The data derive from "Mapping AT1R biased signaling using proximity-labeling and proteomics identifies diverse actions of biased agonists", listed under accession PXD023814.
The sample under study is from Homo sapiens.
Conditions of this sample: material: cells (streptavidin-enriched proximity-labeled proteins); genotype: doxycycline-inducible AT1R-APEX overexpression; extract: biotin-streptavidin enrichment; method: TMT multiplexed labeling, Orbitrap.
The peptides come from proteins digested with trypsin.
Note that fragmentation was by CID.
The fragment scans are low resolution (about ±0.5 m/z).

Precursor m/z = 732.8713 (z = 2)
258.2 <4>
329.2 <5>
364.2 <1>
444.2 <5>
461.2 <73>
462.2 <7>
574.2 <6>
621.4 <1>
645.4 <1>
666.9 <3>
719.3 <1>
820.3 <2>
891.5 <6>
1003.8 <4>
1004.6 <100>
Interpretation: [+229.1629]-NFDLTAIPC[+57.0215]AN
Posterior probability: 99%
Mods: a TMT 6/10/11-plex tag on the N-terminus and carbamidomethylation on C9 | Elemental formula: C61[13C]4H102N15[15N]O20S | Calculated mass: 1463.7282 Da | Mass error: -0.1 ppm | Intensity explained: 92% | From protein: Acetyl-CoA carboxylase 1 (ACACA, Q13085) | Location: 1388-1398 | Protein's organism: Homo sapiens | Peptide ends: one end was not made by the enzyme | Residues whose order the peaks leave open: N1-L4, C9-N11
Peaks accounted for: 364.2 = y3, 444.2 = y4-17, 461.2 = y4, 462.2 = y4 isotope, 574.2 = y5, 719.3 = b4, 820.3 = b5, 891.5 = b6, 1004.6 = b7